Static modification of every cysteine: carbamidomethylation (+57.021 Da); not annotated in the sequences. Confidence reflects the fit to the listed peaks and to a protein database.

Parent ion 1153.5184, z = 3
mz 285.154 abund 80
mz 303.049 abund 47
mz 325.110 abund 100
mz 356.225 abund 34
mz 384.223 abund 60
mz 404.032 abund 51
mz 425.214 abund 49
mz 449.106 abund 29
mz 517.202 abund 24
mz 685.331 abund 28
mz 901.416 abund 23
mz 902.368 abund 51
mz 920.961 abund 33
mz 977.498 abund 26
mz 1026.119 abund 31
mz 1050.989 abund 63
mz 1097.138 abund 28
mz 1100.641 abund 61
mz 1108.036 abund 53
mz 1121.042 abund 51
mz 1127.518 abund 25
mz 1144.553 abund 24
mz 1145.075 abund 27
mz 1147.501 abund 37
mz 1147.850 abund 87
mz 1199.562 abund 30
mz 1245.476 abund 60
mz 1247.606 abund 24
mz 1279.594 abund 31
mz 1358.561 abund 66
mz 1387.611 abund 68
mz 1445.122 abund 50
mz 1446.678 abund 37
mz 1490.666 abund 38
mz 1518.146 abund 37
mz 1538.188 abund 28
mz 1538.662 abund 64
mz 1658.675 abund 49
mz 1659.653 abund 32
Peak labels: 285.154 b3; 384.223 b4; 425.214 y3; 685.331 b6; 902.368 y7; 1050.989 b19++; 1127.518 b10; 1147.501 prec-H2O+++; 1147.850 prec-NH3+++; 1245.476 y11; 1358.561 y12; 1387.611 y25++; 1445.122 y26++; 1446.678 b12; 1538.188 y27++; 1658.675 y16
Match: GLNVWDGFTHRYPEKGGADLGNGDTTCDSYR
Conf.: 0.90
Formula: C148H216N44O51S | Theoretical neutral mass: 3457.5382 Da | Error: -1.4 ppm | Intensity explained: 48% | Bond coverage: 11 of 30 | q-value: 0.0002 | Order taken from the database: G1-N3, G7-H10, R11-Y12, P13-K15, G16-D19, G21-D24, T25-D28, S29-R31

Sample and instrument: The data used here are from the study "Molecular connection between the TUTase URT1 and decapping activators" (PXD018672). In terms of species, the sample is from Arabidopsis thaliana. The digestion used trypsin.